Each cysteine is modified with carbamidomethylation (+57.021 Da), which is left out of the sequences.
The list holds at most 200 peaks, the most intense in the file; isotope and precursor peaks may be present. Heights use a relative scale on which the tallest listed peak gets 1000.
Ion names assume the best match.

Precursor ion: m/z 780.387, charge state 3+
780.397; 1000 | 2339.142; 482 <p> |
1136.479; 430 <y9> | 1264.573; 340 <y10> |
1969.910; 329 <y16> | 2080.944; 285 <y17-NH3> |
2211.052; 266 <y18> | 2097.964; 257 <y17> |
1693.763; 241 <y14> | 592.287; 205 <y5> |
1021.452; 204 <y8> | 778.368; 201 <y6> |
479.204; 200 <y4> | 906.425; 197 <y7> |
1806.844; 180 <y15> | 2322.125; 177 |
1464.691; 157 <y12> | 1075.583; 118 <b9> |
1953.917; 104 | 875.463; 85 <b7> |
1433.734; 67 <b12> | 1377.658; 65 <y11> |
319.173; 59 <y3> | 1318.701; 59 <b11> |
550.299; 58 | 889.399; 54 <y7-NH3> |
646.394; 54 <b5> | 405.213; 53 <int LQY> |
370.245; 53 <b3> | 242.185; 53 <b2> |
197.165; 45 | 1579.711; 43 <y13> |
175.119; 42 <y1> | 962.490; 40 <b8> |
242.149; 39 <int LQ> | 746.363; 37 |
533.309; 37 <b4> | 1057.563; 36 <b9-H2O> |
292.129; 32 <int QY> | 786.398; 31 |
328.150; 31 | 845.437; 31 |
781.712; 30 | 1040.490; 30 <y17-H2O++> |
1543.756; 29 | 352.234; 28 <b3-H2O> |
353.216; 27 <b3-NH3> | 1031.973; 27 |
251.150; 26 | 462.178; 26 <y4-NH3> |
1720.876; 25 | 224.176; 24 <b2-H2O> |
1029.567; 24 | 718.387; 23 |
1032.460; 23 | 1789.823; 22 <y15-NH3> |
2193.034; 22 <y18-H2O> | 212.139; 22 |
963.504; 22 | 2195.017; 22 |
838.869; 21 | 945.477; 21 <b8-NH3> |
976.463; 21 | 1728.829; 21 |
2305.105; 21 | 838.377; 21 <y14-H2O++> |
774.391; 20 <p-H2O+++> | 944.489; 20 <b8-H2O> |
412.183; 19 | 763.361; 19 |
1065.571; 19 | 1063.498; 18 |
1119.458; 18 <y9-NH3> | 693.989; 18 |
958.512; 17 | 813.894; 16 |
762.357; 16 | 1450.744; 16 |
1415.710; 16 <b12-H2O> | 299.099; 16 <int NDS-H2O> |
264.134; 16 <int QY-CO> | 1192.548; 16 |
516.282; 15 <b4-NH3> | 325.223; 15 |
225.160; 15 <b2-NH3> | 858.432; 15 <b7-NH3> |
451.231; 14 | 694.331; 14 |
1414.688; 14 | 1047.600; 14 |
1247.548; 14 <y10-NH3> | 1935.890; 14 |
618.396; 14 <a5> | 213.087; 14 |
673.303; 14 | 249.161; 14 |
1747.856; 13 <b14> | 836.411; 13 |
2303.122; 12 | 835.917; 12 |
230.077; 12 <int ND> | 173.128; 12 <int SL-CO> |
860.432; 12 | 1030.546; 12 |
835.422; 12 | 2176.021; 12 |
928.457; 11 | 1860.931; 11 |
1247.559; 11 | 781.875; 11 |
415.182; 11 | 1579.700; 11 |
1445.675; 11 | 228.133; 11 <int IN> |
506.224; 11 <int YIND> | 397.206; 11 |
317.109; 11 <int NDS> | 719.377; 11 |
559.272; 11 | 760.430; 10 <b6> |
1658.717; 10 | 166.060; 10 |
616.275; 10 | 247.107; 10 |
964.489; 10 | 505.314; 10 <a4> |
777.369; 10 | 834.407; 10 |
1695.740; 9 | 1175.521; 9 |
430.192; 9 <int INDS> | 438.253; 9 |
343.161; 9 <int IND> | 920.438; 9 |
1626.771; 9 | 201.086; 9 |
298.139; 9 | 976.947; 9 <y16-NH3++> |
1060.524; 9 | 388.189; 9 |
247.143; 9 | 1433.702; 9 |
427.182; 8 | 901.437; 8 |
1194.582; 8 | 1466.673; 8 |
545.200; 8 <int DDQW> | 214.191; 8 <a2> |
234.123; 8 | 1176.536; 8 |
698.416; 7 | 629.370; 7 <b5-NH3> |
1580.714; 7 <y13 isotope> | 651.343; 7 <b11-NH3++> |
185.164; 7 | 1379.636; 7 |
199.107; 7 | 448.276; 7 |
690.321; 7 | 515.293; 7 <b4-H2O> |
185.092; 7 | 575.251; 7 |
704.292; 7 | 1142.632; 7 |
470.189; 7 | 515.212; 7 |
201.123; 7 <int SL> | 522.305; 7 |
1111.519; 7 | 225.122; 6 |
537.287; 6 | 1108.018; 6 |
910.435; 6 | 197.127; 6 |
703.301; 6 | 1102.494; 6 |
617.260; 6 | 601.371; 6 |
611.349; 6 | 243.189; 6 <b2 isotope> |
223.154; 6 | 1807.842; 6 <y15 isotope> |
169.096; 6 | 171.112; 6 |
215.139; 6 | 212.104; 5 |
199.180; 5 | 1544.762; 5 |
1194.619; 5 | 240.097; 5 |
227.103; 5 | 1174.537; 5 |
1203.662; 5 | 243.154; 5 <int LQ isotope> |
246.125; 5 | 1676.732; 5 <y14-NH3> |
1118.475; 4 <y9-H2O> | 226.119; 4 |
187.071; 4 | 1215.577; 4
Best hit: KLQYINDSLKDDQWICGSR
Confidence in the match: 99%
Calculated mass: 2338.1376 Da | Explained intensity: 66% | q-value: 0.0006 | Source protein: Glutathione transferase GstA (gstA, A0A7H8UI24) | Protein positions: 132-150 | Organism: Enterobacter cloacae | Residues the ladder does not order: G17-S18

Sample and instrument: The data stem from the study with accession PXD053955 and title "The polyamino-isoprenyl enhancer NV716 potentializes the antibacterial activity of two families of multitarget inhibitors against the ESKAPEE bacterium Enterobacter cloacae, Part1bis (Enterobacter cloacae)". The sample was obtained from Enterobacter cloacae. Experimental condition: strain: ATCC 23355; material: cell lysate; extract: streptavidin enrichment of click-labelled proteins. The protein sample was treated with trypsin for digestion. Instrument of acquisition: Q Exactive Plus. Fragment peaks have been charge-reduced to 1+ wherever their charge could be determined.